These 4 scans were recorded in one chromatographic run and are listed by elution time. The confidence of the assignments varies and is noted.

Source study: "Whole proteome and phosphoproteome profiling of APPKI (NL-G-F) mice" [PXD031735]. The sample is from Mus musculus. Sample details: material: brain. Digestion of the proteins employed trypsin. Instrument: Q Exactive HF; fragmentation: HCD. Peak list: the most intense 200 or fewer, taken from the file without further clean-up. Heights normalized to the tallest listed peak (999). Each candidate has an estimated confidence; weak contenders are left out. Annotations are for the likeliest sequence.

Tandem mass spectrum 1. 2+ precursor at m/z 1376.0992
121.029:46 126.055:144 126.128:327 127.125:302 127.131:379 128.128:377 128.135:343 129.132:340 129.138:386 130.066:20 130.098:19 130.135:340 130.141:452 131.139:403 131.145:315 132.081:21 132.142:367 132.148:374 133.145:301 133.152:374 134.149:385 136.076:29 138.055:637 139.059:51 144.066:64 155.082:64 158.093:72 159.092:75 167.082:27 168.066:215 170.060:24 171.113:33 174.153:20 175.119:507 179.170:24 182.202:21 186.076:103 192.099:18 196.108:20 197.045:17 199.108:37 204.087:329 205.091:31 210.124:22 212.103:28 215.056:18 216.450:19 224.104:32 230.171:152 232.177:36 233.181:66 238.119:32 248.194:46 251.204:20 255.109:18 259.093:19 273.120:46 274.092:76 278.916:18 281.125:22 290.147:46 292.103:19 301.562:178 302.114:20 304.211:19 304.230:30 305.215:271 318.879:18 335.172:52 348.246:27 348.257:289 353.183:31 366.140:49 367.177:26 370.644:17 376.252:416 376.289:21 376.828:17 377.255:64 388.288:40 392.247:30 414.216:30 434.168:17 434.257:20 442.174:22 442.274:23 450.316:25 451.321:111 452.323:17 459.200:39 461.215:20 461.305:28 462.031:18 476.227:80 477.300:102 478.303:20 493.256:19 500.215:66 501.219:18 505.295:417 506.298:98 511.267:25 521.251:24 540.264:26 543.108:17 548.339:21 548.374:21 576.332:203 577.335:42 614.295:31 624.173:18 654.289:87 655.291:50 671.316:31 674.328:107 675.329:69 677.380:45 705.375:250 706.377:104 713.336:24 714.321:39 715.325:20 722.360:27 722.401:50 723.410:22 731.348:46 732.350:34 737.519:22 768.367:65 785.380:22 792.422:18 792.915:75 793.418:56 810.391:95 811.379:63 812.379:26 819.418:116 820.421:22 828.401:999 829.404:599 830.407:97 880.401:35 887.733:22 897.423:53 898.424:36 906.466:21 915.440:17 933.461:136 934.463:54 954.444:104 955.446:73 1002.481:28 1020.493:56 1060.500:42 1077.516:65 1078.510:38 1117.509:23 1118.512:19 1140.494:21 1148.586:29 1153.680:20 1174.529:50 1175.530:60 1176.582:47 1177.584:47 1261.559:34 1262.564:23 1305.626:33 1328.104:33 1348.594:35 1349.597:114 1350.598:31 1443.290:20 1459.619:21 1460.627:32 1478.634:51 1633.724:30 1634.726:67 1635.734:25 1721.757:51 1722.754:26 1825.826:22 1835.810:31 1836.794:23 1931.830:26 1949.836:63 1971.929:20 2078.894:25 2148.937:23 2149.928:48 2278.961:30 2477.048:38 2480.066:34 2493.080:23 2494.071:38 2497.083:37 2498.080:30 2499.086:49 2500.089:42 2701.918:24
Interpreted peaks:
828.401  y7
829.404  y7 M+1
175.119  y1
130.141  tag reporter
505.295  b2
376.252  b1
131.139  tag reporter
129.138  tag reporter
134.149  tag reporter
127.131  tag reporter
128.128  tag reporter
133.152  tag reporter
132.148  tag reporter
132.142  tag reporter
128.135  tag reporter
129.132  tag reporter
130.135  tag reporter
126.128  tag reporter
131.145  tag reporter
127.125  tag reporter
133.145  tag reporter
348.257  a1
305.215  whole tag
705.375  b4
576.332  b3
933.461  b6
819.418  b5
674.328  y5
954.444  y9-H3PO4
706.377  b4 M+1
477.300  a2
506.298  b2 M+1
830.407  y7 M+2
810.391  y7-H2O
654.289  internal PGPTWD
476.227  y3
159.092  W immonium
955.446  y9-H3PO4 M+1
158.093  y1-NH3
675.329  y5 M+1
500.215  internal PTWD
1077.516  b8
155.082  internal PG
377.255  b1 M+1
811.379  y7-NH3
1175.530  y11-H3PO4 M+1
1020.493  b7
934.463  b6 M+1
897.423  y8-H3PO4
655.291  internal PGPTWD M+1
1174.529  y11-H3PO4
2149.928  y21-H3PO4 M+1
1176.582  b9
1177.584  b9 M+1
290.147  y2
731.348  y6
273.120  y2-NH3
677.380  a4
577.335  b3 M+1
459.200  y3-NH3
714.321  y6-NH3
1078.510  b8 M+1
199.108  internal PT
898.424  y8-H3PO4 M+1
1348.594  y13-H3PO4
1261.559  y12-H3PO4
732.350  y6 M+1
1305.626  b10
171.113  internal PT-CO
353.183  internal PGPT
1633.724  y16-H3PO4
136.076  Y immonium
1148.586  a9
1002.481  b7-H2O
812.379  y7-NH3 M+1
713.336  y6-H2O
1117.509  y10-H3PO4
1262.564  y12-H3PO4 M+1
2148.937  y21-H3PO4
820.421  b5 M+1
1825.826  b16-H3PO4
548.339  a3
478.303  a2 M+1
715.325  y6-NH3 M+1
302.114  internal WD
1118.512  y10-H3PO4 M+1
501.219  internal PTWD M+1
Sequences that fit:
* (+304.21)-AEAENNSGVESSGYGS(+79.97)PGPTWDR (near certain, 99%)

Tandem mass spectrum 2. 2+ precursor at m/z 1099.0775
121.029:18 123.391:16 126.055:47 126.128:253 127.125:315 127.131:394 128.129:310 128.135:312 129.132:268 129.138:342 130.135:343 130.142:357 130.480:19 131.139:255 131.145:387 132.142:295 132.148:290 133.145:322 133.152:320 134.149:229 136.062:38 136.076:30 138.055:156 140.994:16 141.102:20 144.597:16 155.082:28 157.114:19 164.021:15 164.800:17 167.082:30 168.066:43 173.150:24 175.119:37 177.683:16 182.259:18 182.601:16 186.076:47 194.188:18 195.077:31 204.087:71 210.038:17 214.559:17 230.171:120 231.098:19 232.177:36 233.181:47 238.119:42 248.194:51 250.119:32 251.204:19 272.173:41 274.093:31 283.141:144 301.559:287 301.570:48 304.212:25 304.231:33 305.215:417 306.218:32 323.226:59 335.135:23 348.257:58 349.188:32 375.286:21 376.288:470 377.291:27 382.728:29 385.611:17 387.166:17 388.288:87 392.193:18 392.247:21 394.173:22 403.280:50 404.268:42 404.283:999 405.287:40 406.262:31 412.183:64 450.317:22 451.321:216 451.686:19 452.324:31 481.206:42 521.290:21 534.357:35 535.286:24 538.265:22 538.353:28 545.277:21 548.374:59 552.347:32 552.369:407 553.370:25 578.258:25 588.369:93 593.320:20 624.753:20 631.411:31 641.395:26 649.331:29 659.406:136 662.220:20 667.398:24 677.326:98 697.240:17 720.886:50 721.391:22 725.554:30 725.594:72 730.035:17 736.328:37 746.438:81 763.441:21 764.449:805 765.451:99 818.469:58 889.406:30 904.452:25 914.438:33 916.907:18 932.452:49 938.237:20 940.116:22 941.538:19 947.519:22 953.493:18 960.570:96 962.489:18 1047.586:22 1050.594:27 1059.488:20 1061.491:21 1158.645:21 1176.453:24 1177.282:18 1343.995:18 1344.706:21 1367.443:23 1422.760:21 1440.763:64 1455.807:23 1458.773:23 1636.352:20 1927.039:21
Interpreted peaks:
404.283  b1
764.449  y4
376.288  a1
305.215  whole tag
552.369  y2
127.131  tag reporter
131.145  tag reporter
130.142  tag reporter
130.135  tag reporter
129.138  tag reporter
133.145  tag reporter
133.152  tag reporter
127.125  tag reporter
128.135  tag reporter
128.129  tag reporter
132.142  tag reporter
132.148  tag reporter
129.132  tag reporter
131.139  tag reporter
126.128  tag reporter
134.149  tag reporter
451.321  y1
283.141  internal PGQ
659.406  b4
765.451  y4 M+1
960.570  y6
588.369  b3
746.438  y4-H2O
412.183  internal PGQE
1440.763  y11-H3PO4
720.886  y11-H3PO4 2+
405.287  b1 M+1
534.357  y2-H2O
306.218  whole tag M+1
452.324  y1 M+1
631.411  a4
155.082  internal PG
377.291  a1 M+1
641.395  b4-H2O
553.370  y2 M+1
667.398  y3
538.265  internal PSAPGQ
721.391  y11-H3PO4 2+ M+1
1158.645  y8-H3PO4
941.538  b7
Sequences that fit:
* (+304.21)-VPSAPGQES(+79.97)PVPDTK(+304.21) (near certain, 99%)

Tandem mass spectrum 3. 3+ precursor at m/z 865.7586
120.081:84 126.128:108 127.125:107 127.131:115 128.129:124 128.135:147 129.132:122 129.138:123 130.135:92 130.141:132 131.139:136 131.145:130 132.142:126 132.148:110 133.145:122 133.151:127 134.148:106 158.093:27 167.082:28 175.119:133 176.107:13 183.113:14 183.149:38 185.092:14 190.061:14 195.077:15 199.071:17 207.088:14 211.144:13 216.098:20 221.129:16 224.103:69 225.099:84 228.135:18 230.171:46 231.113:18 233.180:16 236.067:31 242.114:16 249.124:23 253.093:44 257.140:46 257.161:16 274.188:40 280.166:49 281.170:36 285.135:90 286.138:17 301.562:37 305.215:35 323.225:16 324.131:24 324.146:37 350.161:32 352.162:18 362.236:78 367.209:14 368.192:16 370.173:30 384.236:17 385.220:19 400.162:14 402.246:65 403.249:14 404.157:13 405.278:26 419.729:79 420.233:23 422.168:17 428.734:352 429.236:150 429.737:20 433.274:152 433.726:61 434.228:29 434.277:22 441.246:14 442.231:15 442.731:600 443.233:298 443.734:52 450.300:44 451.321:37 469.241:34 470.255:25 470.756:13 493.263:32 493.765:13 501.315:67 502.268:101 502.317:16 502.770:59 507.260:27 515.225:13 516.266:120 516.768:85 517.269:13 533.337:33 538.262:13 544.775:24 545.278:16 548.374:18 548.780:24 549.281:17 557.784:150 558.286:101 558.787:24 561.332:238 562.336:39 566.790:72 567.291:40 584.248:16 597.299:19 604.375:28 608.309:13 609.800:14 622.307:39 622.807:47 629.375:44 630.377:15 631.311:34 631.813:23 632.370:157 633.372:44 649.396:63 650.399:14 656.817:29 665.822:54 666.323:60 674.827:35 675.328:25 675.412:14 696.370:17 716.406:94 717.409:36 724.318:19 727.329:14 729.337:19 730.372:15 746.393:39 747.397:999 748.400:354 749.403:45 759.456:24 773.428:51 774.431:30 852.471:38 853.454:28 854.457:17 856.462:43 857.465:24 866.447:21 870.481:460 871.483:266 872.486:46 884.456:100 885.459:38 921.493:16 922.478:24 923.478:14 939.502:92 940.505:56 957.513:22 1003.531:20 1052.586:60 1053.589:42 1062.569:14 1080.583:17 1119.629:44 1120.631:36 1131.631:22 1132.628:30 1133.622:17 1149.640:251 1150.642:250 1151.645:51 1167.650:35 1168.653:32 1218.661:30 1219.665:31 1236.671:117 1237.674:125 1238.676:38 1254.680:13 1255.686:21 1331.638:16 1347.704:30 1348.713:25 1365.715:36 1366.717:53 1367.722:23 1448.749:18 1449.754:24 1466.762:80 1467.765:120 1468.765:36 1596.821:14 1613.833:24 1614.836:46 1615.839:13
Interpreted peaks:
747.397  b5
442.731  b6 2+
870.481  y8
748.400  b5 M+1
443.233  b6 2+ M+1
871.483  y8 M+1
1149.640  y11-H3PO4
1150.642  y11-H3PO4 M+1
561.332  b3
632.370  b4
433.274  b2
557.784  b8-H2O 2+
128.135  tag reporter
131.139  tag reporter
175.119  y1
130.141  tag reporter
131.145  tag reporter
133.151  tag reporter
132.142  tag reporter
1237.674  y12-H3PO4 M+1
128.129  tag reporter
129.138  tag reporter
133.145  tag reporter
129.132  tag reporter
516.266  b7 2+
1467.765  y14-H3PO4 M+1
1236.671  y12-H3PO4
127.131  tag reporter
132.148  tag reporter
126.128  tag reporter
127.125  tag reporter
134.148  tag reporter
558.286  b8-H2O 2+ M+1
884.456  b6
716.406  y6
130.135  tag reporter
939.502  y9-H3PO4
285.135  internal HF
516.768  b7 2+ M+1
120.081  F immonium
225.099  internal DH-CO
1466.762  y14-H3PO4
362.236  b1
566.790  b8 2+
224.103  internal PGS-H2O
501.315  y4
402.246  y3
433.726  b6-H2O 2+
666.323  b10-H2O 2+ M+1
1052.586  y10-H3PO4
940.505  y9-H3PO4 M+1
665.822  b10-H2O 2+
1366.717  y13-H3PO4 M+1
443.734  b6 2+ M+2
773.428  y7
1151.645  y11-H3PO4 M+2
622.807  b9-H2O 2+ M+1
872.486  y8 M+2
257.140  internal HF-CO
1614.836  y15-H3PO4 M+1
749.403  b5 M+2
633.372  b4 M+1
253.093  internal DH
629.375  y5
856.462  a6
1053.589  y10-H3PO4 M+1
567.291  b8 2+ M+1
274.188  y2
562.336  b3 M+1
622.307  b9-H2O 2+
183.149  internal PL-CO
885.459  b6 M+1
852.471  y8-H2O
1238.676  y12-H3PO4 M+2
1365.715  y13-H3PO4
717.409  y6 M+1
1468.765  y14-H3PO4 M+2
305.215  whole tag
674.827  b10 2+
469.241  internal PGSQV
631.311  b9 2+
533.337  a3
774.431  y7 M+1
370.173  internal PGSQ
434.228  b6-H2O 2+ M+1
167.082  internal SP-H2O
604.375  a4
853.454  y8-NH3
507.260  b7-H2O 2+
158.093  y1-NH3
405.278  a2
675.328  b10 2+ M+1
470.255  y9-H3PO4 2+
1613.833  y15-H3PO4
857.465  a6 M+1
558.787  b8-H2O 2+ M+2
324.131  internal ADH
1367.722  y13-H3PO4 M+2
249.124  internal FT
631.813  b9 2+ M+1
434.277  b2 M+1
216.098  internal SQ
597.299  internal PGSQVQ
385.220  y3-NH3
228.135  internal QV
231.113  internal FT-H2O
286.138  internal HF M+1
854.457  y8-NH3 M+1
384.236  y3-H2O
221.129  internal FT-CO
257.161  y2-NH3
242.114  internal PGS
502.317  y4 M+1
730.372  b5-NH3
630.377  y5 M+1
403.249  y3 M+1
400.162  internal DHF
185.092  internal SP
470.756  y9-H3PO4 2+ M+1
515.225  internal HFTE
1615.839  y15-H3PO4 M+2
211.144  internal PL
517.269  b7 2+ M+2
Sequences that fit:
* (+304.21)-GAQADHFTESPLS(+79.97)PGSQVQVR (likely, 80%)
* (+304.21)-GAQADHFTES(+79.97)PLSPGSQVQVR (long shot, 20%)

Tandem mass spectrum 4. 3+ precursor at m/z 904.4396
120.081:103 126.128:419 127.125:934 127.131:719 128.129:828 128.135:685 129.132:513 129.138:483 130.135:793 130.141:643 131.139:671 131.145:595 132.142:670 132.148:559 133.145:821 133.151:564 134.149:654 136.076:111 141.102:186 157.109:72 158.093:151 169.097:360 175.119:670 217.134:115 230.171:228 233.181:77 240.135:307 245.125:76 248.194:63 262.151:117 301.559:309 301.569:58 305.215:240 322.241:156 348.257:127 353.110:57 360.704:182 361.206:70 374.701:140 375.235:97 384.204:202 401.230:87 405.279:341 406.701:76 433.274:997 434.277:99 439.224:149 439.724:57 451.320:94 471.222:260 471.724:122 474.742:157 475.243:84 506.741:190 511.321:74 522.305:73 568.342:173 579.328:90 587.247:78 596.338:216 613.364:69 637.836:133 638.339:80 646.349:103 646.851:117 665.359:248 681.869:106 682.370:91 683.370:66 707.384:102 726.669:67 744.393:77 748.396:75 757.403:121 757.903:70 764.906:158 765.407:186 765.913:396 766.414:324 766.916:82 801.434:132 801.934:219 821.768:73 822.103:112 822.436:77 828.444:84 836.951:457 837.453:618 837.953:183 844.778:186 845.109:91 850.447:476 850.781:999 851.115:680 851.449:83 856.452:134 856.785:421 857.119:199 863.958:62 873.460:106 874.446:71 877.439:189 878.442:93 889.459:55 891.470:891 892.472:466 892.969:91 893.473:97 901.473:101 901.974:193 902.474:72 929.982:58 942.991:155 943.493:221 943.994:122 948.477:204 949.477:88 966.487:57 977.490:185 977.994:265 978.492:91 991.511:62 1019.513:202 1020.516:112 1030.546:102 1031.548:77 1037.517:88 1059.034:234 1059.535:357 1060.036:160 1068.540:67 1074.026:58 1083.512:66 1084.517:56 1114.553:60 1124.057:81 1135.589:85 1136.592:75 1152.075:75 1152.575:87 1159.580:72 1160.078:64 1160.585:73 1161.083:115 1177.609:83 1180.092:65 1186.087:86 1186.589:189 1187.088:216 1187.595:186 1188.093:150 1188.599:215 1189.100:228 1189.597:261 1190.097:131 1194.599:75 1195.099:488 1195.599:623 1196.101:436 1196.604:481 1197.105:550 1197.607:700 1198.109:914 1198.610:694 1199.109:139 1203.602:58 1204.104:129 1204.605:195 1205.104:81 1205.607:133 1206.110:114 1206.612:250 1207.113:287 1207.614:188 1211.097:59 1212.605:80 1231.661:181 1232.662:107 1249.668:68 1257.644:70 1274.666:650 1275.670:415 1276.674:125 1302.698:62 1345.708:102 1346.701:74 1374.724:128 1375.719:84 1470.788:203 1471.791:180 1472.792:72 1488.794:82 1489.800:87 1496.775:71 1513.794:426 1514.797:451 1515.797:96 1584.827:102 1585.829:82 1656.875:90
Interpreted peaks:
433.274  b1
127.125  tag reporter
891.470  y8
128.129  tag reporter
133.145  tag reporter
130.135  tag reporter
127.131  tag reporter
128.135  tag reporter
131.139  tag reporter
175.119  y1
132.142  tag reporter
134.149  tag reporter
1274.666  y11-NH3
130.141  tag reporter
837.453  y16 2+ M+1
131.145  tag reporter
133.151  tag reporter
132.148  tag reporter
129.132  tag reporter
129.138  tag reporter
892.472  y8 M+1
836.951  y16 2+
1514.797  y14-NH3 M+1
1513.794  y14-NH3
126.128  tag reporter
1275.670  y11-NH3 M+1
765.913  y14 2+
405.279  a1
766.414  y14 2+ M+1
240.135  internal AAP
665.359  b3-H3PO4
305.215  whole tag
801.934  y15 2+ M+1
596.338  b2
901.974  y17 2+ M+1
837.953  y16 2+ M+2
568.342  a2
158.093  y1-NH3
637.836  y11-NH3 2+
801.434  y15 2+
1276.674  y11-NH3 M+2
757.403  y14-NH3 2+
646.851  y11 2+ M+1
262.151  y2
136.076  Y immonium
681.869  y12 2+
873.460  y8-H2O
120.081  F immonium
646.349  y11 2+
1345.708  y12-NH3
1030.546  y9-NH3
1584.827  y15-NH3
707.384  y6
901.473  y17 2+
434.277  b1 M+1
893.473  y8 M+2
375.235  y3
1515.797  y14-NH3 M+2
682.370  y12 2+ M+1
579.328  y5
401.230  internal PFR
828.444  y16-NH3 2+
1177.609  y10-NH3
766.916  y14 2+ M+2
1585.829  y15-NH3 M+1
638.339  y11-NH3 2+ M+1
1031.548  y9-NH3 M+1
245.125  y2-NH3
1346.701  y12-NH3 M+1
522.305  y4
902.474  y17 2+ M+2
157.109  y1-H2O
874.446  y8-NH3
757.903  y14-NH3 2+ M+1
1083.512  b7-H3PO4
1084.517  b7-H3PO4 M+1
Sequences that fit:
* (+304.21)-QYS(+79.97)M(+15.99)EAAPAAPFRPSQGFLSR (near certain, 99%)